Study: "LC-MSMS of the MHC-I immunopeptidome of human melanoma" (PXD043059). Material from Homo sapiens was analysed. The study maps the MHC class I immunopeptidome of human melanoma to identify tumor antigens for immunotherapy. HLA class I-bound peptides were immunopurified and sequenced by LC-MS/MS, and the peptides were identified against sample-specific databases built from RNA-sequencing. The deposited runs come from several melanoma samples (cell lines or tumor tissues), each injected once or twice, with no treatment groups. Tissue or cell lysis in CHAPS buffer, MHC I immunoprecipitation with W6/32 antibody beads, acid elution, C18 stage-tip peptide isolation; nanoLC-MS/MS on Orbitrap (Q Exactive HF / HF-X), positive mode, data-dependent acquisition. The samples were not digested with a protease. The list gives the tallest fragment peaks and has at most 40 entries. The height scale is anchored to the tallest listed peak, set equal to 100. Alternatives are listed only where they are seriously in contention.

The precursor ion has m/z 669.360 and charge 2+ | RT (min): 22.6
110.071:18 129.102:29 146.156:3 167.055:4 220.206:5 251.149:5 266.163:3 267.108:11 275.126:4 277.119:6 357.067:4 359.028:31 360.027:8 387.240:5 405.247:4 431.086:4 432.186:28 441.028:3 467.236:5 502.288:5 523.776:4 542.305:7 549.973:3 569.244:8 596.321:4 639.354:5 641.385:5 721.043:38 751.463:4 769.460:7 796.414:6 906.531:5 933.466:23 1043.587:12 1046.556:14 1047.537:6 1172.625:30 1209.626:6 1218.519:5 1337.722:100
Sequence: KYIHKVHHEF (confidence 99%)
Modifications: none | Calculated mass: 1336.7040 Da | Bonds covered: 8 of 9 | Precursor neutral mass: 1336.705 Da | Order not shown by the fragments: K5-V6
Annotation:
- immonium H, 110.071
- IH internal, 251.149
- HE internal, 267.108
- HH internal, 275.126
- y2-H2O, 277.119
- b3-H2O, 387.240
- b3, 405.247
- y3, 432.186
- y7^2, 467.236
- HKVH internal, 502.288
- y8^2, 523.776
- b4, 542.305
- y4, 569.244
- b6-H2O, 751.463
- b6, 769.460
- y6, 796.414
- b7, 906.531
- y7, 933.466
- b8, 1043.587
- y8, 1046.556
- b9, 1172.625
- y9, 1209.626